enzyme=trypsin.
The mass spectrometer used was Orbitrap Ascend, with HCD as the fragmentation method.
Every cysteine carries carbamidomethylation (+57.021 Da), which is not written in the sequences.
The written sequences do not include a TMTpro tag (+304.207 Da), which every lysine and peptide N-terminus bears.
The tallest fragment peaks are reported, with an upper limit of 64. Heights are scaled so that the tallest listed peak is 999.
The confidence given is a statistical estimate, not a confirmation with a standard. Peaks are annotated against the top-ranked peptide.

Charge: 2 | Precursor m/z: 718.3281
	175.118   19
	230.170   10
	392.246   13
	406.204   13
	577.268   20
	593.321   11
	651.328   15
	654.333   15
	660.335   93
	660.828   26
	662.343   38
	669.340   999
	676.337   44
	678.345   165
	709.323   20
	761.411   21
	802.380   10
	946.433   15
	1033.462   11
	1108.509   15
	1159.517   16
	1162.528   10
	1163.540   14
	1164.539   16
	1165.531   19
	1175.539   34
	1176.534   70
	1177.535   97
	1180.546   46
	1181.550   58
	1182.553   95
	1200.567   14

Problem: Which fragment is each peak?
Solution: y1+ +R 175.118 | y4+ +GSS 406.204 | y6+ +GN 577.268 | y7+ +V 676.337 | b1+ +S 392.246 | b4+ +GSG 593.321 | y9-H3PO4+ 802.380 | y11-H3PO4+ 946.433 | b5-H3PO4+ 662.343 | b6-H3PO4+ 761.411 | parent-H3PO4++ 669.340 | parent-H2O++ 709.323

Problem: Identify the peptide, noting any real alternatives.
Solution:
1) SGSGS(ph)VGNGSSR, very high

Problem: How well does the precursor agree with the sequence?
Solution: Computed m/z 718.3285, giving -0.6 ppm error.

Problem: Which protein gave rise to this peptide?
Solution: Bcl-2-associated transcription factor 1 (BCLAF1, Q9NYF8), residues 272 to 283.

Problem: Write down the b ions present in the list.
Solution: b1 and b4.

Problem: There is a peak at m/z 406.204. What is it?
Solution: The m/z 406.204 peak is y4+, meaning the last 4 residues (GSSR), charge 1+.